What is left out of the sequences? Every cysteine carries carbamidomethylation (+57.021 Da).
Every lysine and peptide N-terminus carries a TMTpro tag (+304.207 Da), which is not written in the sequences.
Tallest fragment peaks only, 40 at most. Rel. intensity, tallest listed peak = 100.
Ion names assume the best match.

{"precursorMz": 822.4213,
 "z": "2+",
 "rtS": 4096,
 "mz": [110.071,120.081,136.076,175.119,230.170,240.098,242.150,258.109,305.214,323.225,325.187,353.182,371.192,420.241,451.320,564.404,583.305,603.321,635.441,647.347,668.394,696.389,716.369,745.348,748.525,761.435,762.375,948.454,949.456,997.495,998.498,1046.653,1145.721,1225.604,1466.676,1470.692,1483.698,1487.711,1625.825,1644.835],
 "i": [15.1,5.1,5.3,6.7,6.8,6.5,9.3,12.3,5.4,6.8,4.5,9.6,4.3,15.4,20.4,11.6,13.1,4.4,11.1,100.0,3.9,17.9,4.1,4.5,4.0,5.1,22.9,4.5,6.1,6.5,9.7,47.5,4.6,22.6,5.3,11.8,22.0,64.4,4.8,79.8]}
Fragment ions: 175.119: y1 +R | 647.347: y6 | 762.375: y7 +N[Deamidated] | 948.454: y8 +W | 420.241: b1 +D | 583.305: b2 +Y | 696.389: b3 +I | 997.495: b5 +WN[Deamidated] | 745.348: y7-NH3 | 668.394: a3 | 136.076: imm. Y | 305.214: whole tag
Top hit: DYIWN[Deamidated]TLNSGR
Assignment confidence: very strong
Could also be: none found
Molecular formula: C67[13C]7H111N17[15N]2O23; Theoretical neutral mass: 1642.8276 Da; Precursor mass error: +0.3 ppm; Backbone bonds with an ion: 6 of 10

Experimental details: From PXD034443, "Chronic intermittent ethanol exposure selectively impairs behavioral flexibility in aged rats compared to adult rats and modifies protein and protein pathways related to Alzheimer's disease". Biological source: Rattus norvegicus. Sample conditions: material: hippocampus; time: young adult (8 weeks old at start); tmt mix: ethanol gavage and water gavage rats; fraction: 23. Enzymatic digestion was performed using trypsin. Instrument | Q Exactive HF.